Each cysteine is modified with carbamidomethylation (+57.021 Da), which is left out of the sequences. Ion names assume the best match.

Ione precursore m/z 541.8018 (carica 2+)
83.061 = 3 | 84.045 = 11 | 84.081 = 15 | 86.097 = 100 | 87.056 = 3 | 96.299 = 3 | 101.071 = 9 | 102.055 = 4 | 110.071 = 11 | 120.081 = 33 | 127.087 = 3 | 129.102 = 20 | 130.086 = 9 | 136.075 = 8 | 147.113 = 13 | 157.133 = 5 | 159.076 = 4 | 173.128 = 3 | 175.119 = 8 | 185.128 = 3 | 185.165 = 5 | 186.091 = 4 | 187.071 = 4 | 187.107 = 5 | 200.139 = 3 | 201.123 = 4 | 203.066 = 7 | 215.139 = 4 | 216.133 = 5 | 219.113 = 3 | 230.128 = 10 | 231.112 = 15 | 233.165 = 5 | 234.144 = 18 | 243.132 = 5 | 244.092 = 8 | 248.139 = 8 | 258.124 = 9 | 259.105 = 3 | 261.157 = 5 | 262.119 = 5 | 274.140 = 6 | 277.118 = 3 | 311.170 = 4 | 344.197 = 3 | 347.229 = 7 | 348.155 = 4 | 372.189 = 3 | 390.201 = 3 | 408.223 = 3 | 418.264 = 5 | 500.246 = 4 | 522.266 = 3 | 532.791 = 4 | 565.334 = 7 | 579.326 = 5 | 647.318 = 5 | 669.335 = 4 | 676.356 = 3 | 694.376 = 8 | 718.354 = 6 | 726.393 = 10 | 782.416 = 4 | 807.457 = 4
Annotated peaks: y1 147.11, y2 234.14, y3 347.23, y4 418.26, y5 565.33, y6 694.38, y7 807.46, y1-18 129.10, y1-17 130.09, y2-18 216.13, y4-17^2 201.12, b2-18 258.12, b2-17 259.11, b3-17 372.19, b4-18 500.25, b5-18 647.32, b6-18 718.35, a1 101.07, a2 248.14, precursor-18^2 532.79, internal-AL-28 157.13, internal-AL 185.13, internal-IE-28 215.14, internal-FA 219.11, internal-FI-28 233.17, internal-IE 243.13, internal-FI 261.16, internal-EF 277.12, internal-EFA 348.16, internal-FIE 390.20, immonium E-18 84.05, immonium K-17 84.08, immonium L/I 86.10, immonium E 102.06, immonium F 120.08
Ranking:
#1 QFIEFALSK 0.90
Mods: none
Protein match: Orotate phosphoribosyltransferase (pyrE, P0A7E3)
Protein's organism: Escherichia coli

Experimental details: Species of origin: Escherichia coli. Digestion: trypsin. Which instrument and fragmentation? Q Exactive and HCD.